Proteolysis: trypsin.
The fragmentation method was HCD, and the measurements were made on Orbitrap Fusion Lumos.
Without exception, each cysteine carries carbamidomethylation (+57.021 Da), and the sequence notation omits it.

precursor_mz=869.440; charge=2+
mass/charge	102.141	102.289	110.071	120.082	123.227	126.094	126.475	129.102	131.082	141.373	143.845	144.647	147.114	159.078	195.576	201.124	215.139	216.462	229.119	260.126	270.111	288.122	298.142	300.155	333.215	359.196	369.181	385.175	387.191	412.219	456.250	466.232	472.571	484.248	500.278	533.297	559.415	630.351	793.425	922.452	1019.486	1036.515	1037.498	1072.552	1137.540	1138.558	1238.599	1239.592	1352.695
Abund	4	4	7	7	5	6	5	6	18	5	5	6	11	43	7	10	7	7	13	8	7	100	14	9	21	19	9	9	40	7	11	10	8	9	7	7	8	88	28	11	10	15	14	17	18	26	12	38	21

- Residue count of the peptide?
  A total of 16 residues.

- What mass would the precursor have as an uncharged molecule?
  1736.865 Da, the result of (m/z minus 1.00728) times 2.

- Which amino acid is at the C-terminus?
  Lysine (K)

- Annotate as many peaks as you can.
  147.114 = y1 +K; 333.215 = y3 +SV; 533.297 = y5 +AE; 630.351 = y6 +P; 793.425 = y7 +Y; 922.452 = y8 +E; 1036.515 = y9 +N; 1137.540 = y10 +T; 1238.599 = y11 +T; 159.078 = b2 +SA; 288.122 = b3 +E; 387.191 = b4 +V; 500.278 = b5 +L; 129.102 = y1-18; 1019.486 = y9-17; 270.111 = b3-18; 369.181 = b4-18; 131.082 = a2; 260.126 = a3; 359.196 = a4; 201.124 = int EV-28; 215.139 = int LT; 229.119 = int EV; 298.142 = int PAE; 385.175 = int PAES

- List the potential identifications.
  SAEVLTTNEYPAESVK
Estimated probability: 0.99

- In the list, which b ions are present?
  b2, b3, b4 and b5.

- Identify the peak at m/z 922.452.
  m/z 922.452 is y8: the last 8 residues (EYPAESVK), charge 1+.

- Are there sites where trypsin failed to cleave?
  There are none.